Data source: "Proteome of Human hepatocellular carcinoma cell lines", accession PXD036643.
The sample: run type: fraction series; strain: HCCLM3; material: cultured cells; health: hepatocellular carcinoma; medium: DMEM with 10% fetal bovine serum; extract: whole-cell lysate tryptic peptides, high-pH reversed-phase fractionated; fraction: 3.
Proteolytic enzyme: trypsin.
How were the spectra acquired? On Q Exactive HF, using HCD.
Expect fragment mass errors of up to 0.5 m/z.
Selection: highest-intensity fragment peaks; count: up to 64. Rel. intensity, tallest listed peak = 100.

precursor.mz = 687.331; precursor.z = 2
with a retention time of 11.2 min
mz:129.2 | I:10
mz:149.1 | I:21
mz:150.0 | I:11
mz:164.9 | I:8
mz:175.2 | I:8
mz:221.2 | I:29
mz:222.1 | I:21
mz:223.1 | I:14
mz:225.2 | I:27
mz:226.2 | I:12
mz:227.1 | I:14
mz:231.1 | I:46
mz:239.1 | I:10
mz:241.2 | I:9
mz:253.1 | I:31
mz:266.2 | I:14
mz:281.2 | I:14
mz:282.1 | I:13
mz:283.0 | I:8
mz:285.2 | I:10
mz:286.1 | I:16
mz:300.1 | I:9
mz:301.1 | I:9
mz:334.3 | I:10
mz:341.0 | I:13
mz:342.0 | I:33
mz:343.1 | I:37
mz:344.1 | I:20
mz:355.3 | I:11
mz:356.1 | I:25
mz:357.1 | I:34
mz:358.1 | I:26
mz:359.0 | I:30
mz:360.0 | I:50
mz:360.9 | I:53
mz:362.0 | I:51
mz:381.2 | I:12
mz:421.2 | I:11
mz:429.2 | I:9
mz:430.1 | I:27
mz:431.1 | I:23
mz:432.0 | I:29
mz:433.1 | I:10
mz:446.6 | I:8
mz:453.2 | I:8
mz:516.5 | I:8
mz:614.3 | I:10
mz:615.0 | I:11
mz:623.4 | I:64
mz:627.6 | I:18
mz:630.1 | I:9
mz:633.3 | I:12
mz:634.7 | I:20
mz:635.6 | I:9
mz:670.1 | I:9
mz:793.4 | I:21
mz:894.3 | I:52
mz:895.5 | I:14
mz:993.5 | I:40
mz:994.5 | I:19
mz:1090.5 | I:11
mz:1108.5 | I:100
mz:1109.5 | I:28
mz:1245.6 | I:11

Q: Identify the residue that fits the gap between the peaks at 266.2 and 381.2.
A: Peak-to-peak difference 115.0; matches aspartate (D), residue mass 115.0.

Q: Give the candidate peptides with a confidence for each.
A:
1) KHDVTC(cam)TVSGGGR | confident, 99%

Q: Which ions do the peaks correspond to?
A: 175.2 is y1 | 266.2 is b2 | 381.2 is b3 | 623.4 is y12^2+ | 633.3 is y7 | 793.4 is y8 | 894.3 is y9 | 895.5 is y9 isotope | 993.5 is y10 | 994.5 is y10 isotope | 1090.5 is y11-H2O | 1108.5 is y11 | 1109.5 is y11 isotope | 1245.6 is y12

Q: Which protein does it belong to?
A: Small ribosomal subunit protein uS9m (MRPS9, P82933), residues 325 to 337.

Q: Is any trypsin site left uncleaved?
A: 1 skipped, after K1.

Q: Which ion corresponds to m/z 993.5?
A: Peak m/z 993.5 -> y10: the last 10 residues (VTCTVSGGGR), charge 1+.